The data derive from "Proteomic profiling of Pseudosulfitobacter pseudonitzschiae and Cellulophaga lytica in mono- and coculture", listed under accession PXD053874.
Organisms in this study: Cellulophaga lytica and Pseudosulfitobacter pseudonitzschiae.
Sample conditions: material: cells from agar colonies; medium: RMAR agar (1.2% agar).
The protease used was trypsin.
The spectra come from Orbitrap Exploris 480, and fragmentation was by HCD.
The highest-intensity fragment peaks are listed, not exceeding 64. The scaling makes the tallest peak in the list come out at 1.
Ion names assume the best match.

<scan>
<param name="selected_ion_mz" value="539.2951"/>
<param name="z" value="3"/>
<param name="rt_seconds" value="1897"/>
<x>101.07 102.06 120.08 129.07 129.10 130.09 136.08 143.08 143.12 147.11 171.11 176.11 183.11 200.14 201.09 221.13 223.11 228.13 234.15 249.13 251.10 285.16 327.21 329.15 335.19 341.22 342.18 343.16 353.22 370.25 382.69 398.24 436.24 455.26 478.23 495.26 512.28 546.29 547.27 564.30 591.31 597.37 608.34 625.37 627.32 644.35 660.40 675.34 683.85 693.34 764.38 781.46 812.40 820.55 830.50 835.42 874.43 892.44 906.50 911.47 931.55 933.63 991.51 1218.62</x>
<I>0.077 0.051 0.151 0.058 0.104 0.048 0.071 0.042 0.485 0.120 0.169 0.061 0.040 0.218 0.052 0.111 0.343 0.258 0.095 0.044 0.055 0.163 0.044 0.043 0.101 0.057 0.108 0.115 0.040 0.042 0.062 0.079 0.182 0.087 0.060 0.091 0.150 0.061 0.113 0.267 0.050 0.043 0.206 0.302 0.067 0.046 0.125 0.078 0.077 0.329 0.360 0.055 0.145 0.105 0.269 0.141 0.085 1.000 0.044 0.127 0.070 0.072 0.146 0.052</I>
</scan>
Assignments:
147.11 → y1
234.15 → y2
335.19 → y3
436.24 → y4
564.30 → y5
693.34 → y6
764.38 → y7
382.69 → y7(2+)
835.42 → y8
892.44 → y9
991.51 → y10
1218.62 → y12
171.11 → b2
285.16 → b3
398.24 → b4
512.28 → b5
625.37 → b6
781.46 → b8
129.10 → y1-H2O
130.09 → y1-NH3
546.29 → y5-H2O
547.27 → y5-NH3
675.34 → y6-H2O
874.43 → y9-H2O
495.26 → b5-NH3
608.34 → b6-NH3
906.50 → b10-NH3
143.12 → a2
370.25 → a4
597.37 → a6
129.07 → internal GA
143.08 → internal AA
200.14 → internal LN-CO
201.09 → internal AE
228.13 → internal LN
327.21 → internal NLV
329.15 → internal AEQ
341.22 → internal LNI
342.18 → internal NIN
455.26 → internal LNIN
101.07 → imm. Q
102.06 → imm. E
Best hit: GLNINLVGAAEQTTSK
How sure: 99%
Modified residues: none
Calculated monoisotopic mass: 1614.8577 Da
Mass error: +3.6 ppm
Backbone bonds with an ion: 14 of 15
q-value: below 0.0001
From protein: Na(+)-translocating NADH-quinone reductase subunit A (nqrA, F0RB65)
Residues: 10-25
Protein's organism: Cellulophaga lytica